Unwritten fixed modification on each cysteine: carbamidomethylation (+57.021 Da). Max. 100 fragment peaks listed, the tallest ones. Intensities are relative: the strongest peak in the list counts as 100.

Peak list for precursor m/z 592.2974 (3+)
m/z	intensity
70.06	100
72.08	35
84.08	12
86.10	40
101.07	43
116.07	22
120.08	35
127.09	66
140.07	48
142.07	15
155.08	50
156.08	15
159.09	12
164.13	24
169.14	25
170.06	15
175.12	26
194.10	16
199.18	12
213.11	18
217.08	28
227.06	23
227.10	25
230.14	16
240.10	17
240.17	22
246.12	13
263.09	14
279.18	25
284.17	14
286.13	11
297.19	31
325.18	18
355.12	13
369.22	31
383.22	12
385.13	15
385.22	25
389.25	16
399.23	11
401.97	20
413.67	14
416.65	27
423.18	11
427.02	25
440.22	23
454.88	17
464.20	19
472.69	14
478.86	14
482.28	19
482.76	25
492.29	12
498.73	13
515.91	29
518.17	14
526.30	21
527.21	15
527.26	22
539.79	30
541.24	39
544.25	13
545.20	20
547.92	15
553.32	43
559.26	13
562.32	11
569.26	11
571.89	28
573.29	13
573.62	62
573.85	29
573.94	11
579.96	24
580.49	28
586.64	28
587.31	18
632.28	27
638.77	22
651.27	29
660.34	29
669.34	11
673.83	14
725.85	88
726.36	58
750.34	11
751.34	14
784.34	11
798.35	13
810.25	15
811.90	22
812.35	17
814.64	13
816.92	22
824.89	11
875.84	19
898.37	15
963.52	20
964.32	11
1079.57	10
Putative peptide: GPGIDEQDPEALAHAVR 0.99
Mods: none
Molecular formula: C75H119N23O27
Calculated monoisotopic mass: 1773.8646 Da
Error: +3.3 ppm
Bond coverage: 12 of 16
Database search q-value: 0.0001
Protein: 2-amino-3,7-dideoxy-D-threo-hept-6-ulosonate synthase (fbaB, I3R2L2)
Neutral mass: 1773.870 Da
Fragment ions: y1 (175.12), y4 (482.28), y5 (553.32), y7++ (369.22), y9 (963.52), y10++ (539.79), y13++ (725.85), y16+++ (573.29), b2 (155.08), b4 (325.18), b5 (440.22), b6 (569.26), b8 (812.35), b15++ (751.34), a2 (127.09), a4 (297.19), a8 (784.34), imm(P) (70.06), imm(V) (72.08), imm(L/I) (86.10)

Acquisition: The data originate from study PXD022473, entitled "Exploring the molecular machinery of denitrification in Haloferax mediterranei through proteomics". organism=Haloferax mediterranei ATCC 33500. The enzyme used for digestion was trypsin. How were the ions fragmented? By CID.